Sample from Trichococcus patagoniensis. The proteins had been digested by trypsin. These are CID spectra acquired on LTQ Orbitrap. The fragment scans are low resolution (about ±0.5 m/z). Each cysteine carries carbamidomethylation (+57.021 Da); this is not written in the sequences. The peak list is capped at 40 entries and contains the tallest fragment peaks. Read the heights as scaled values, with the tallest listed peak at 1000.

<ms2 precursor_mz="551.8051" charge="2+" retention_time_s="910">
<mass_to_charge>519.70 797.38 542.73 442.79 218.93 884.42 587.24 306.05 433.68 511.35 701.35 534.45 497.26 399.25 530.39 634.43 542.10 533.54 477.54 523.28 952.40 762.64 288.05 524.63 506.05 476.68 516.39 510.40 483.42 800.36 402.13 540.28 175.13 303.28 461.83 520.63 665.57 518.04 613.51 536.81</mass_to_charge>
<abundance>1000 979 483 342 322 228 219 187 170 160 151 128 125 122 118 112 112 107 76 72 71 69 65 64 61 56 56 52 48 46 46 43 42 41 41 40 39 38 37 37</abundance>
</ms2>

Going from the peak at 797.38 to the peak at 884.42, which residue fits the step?
The difference is 87.04, which corresponds to serine (S), residue mass 87.03.

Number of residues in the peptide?
Residue count: 10.

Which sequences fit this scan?
M(ox)ASPLANVKR (99%)

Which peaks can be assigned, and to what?
175.13 = y1 | 218.93 = b2 | 288.05 = b3-H2O | 303.28 = y2 | 306.05 = b3 | 399.25 = y7^2+ | 402.13 = y3 | 433.68 = y8-H2O^2+ | 442.79 = y8^2+ | 542.73 = precursor-H2O^2+ | 587.24 = y5 or b6 | 701.35 = b7 | 797.38 = y7 | 800.36 = b8 | 884.42 = y8

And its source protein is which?
P-type Ca(2+) transporter (C8U37_10563, A0A2T5IMW7), residues 118 to 127.

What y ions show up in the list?
y1, y2, y3, y7 and y8.

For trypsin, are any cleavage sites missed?
1, located after K9.

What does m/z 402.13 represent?
The peak at m/z 402.13 is the ion y3, which here means the last 3 residues (VKR), charge 1+.